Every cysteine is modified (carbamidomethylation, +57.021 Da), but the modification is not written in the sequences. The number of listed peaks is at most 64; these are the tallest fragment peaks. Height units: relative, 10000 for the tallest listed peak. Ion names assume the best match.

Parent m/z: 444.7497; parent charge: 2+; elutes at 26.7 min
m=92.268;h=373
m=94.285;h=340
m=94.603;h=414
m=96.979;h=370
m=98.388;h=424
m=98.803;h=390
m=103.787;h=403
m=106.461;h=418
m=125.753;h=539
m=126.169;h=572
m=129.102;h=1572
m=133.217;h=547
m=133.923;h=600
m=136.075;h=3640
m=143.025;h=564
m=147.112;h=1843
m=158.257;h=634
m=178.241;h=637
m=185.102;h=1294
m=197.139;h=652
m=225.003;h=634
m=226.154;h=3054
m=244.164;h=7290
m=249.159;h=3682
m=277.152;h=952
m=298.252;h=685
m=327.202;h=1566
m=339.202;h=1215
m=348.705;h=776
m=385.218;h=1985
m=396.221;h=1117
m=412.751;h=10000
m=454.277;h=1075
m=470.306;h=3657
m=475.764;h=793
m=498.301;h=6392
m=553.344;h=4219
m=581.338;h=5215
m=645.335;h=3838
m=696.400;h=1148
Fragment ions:
  129.102 y1-H2O
  147.112 y1
  185.102 b1
  226.154 y2-H2O
  244.164 y2
  327.202 y3-CH4SO
  385.218 b3
  412.751 p-CH4SO 2+
  470.306 a4
  498.301 b4
  581.338 b5-CH4SO
  645.335 b5
Putative IDs:
  (+27.99)-RVTIM(+15.99)PK, probability 75%
  RVT(+27.99)IM(+15.99)PK, probability 10%
  something else, probability 15%
These differ only in where the modification sits.
Precursor neutral mass: 887.485 Da

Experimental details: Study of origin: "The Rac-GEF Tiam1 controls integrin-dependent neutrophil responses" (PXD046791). Source organism: Mus musculus. The sample: material: neutrophils; treatment: fMLP; bait GST-Rac1-G15A; extract: GST-Rac1-G15A pull-down, high-pH reversed-phase fractions. Digestion enzyme: trypsin. Instrument: Orbitrap Fusion Lumos, HCD.